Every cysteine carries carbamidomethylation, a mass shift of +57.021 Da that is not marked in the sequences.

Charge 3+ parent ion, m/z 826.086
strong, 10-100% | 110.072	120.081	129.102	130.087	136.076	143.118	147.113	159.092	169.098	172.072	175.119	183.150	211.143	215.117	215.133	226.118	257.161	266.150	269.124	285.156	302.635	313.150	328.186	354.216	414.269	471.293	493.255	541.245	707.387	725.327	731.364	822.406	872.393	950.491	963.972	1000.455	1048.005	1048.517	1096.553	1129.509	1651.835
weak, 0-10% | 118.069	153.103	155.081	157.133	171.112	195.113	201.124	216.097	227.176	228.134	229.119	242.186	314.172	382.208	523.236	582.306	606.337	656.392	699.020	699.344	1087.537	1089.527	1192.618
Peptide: GGGIPPAGSMPSFQEIKDTLGFNR
How sure: 99%
Close rivals: none
Modifications: none; Molecular formula: C109H170N30O34S; Calculated mass: 2475.2216 Da; Backbone bonds with an ion: 12 of 23; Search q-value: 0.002; Taxon: Brachypodium distachyon; Order not shown by the fragments: P6-A7, G8-M10, P11-Q14, E15-I16, G21-N23
Assigned peaks:
120.081: imm. F
172.072: b3
175.119: y1
216.097: AGS internal
226.118: PAG internal
228.134: GGI internal
257.161: a4
266.150: PPA internal
285.156: b4
313.150: PAGS internal
354.216: a5
382.208: b5
493.255: y4
541.245: PPAGSM internal
606.337: y5
707.387: y6
822.406: y7
950.491: y8
963.972: y17^2+
1048.005: y19^2+
1087.537: y20-H2O^2+
1096.553: y20^2+
1192.618: y10
1651.835: y14

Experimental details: Organism(s): Brachypodium distachyon. Co-IP eluates run briefly on 12.5% SDS-PAGE, excised as single band, reduced, alkylated, in-gel trypsin digested; nanoLC on C18 PepMap 25 cm, 30 min gradient; Q Exactive HF-X top-15 DDA with HCD. Experimental condition: material: leaf; health: healthy; extract: co-immunoprecipitation eluate, in-gel trypsin digest. The enzyme used for digestion was trypsin. Tandem mass spectra were obtained by HCD.